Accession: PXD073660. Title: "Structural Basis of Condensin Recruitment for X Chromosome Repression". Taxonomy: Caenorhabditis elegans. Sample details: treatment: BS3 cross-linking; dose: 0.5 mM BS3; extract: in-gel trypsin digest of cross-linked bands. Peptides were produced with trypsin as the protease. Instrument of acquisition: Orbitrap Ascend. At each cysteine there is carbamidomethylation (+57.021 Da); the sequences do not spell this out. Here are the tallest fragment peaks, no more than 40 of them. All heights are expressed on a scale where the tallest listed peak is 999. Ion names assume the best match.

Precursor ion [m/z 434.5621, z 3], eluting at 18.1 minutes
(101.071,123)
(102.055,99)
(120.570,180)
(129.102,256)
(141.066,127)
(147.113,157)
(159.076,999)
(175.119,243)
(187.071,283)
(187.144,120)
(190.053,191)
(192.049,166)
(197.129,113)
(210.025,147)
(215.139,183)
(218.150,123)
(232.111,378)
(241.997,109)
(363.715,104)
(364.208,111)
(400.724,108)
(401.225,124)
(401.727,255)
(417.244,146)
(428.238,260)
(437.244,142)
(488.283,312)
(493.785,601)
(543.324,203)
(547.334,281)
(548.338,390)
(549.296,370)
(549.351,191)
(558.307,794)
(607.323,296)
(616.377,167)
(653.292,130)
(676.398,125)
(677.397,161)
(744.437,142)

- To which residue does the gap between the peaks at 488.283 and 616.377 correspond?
  For a gap of 128.094, the match is lysine (K), with residue mass 128.095.

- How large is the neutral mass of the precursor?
  Computed: 1300.664 Da. Method: (m/z − 1.00728) × 3.

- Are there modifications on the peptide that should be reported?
  No modification to report.

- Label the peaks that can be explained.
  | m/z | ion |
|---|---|
| 101.071 | Q immonium |
| 102.055 | E immonium |
| 129.102 | y1-H2O |
| 147.113 | y1 |
| 159.076 | a2 |
| 187.071 | b2 |
| 218.150 | y2 |
| 364.208 | y7-NH3 2+ |
| 417.244 | y4 |
| 428.238 | y8-H2O 2+ |
| 437.244 | y8 2+ |
| 488.283 | y5 |
| 493.785 | y9 2+ |
| 549.296 | y10-H2O 2+ |
| 558.307 | y10 2+ |
| 616.377 | y6 |
| 744.437 | y7 |

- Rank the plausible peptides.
  DAELEQKAAQAK
Confidence in the match: 99%

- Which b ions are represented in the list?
  b2.

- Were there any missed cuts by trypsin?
  1, after K7.

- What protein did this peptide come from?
  Mitotic chromosome and X-chromosome-associated protein mix-1 (mix-1, Q09591), residues 878 to 889.